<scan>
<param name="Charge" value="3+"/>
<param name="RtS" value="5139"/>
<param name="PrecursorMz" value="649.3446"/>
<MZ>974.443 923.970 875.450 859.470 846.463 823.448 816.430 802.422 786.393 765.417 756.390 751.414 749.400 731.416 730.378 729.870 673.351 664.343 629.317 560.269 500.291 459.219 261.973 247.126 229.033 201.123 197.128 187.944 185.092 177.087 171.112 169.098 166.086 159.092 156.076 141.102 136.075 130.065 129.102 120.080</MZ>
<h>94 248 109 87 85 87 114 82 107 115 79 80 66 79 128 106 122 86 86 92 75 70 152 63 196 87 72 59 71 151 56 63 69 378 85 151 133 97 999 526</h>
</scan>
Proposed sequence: KSAD[+57.0215]TLWDIQKDLKDL
Confidence: about even
Could also be: [+57.0215]-KSADTLWDIQKDLKDL (less likely)
Localization is not certain.
Neutral mass: 1945.012 Da
Explained peaks, taking the likeliest candidate: immonium W at 159.09, y(2) at 247.13, b(4) at 459.22, b(5) at 560.27, b(6) at 673.35, b(12)²⁺ at 729.87, b(12)²⁺ 13C at 730.38, y(6) at 731.42, b(13)²⁺ at 786.39, y(7) at 859.47, b(8) at 974.44

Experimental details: The material is from Homo sapiens. Sample details: material: frontal cortex; clinical group: Alzheimer's disease. Proteins were cut into peptides with Lys-N. The spectra come from Orbitrap Eclipse, and fragmentation was by HCD.